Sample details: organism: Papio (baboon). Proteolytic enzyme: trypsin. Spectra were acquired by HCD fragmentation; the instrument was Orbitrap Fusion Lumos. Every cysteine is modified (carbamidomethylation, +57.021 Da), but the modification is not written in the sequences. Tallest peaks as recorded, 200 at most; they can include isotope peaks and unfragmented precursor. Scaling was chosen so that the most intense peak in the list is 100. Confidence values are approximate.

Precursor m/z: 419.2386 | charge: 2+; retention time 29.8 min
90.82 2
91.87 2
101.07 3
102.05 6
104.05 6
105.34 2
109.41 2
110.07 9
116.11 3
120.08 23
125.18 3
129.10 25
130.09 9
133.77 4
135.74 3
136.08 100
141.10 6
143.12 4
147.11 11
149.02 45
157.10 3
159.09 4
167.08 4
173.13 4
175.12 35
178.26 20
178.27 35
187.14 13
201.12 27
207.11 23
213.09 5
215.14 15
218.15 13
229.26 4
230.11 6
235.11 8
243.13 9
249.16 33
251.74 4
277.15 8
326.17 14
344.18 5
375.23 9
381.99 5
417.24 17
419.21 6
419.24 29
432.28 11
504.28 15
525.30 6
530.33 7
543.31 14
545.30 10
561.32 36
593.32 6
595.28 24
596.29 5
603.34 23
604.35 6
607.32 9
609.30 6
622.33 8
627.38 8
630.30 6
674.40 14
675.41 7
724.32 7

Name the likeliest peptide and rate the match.
YIETLAK, probability 0.98

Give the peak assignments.
102.05  imm(E)
129.10  y1-H2O
130.09  y1-NH3
136.08  imm(Y)
147.11  y1
201.12  y2-NH3
218.15  y2
249.16  a2
277.15  b2
326.17  int IET-H2O
344.18  int IET
419.24  prec++
432.28  y4
543.31  y5-H2O
561.32  y5
674.40  y6

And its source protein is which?
CLIP-associating protein 1 (CLASP2, A0A2I3MS40, Papio anubis), residues 1019 to 1025.

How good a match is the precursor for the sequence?
Calculated m/z: 419.2395; error: -2.1 ppm.

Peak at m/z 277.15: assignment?
m/z 277.15 represents b2, namely the first 2 residues (YI), charge 1+.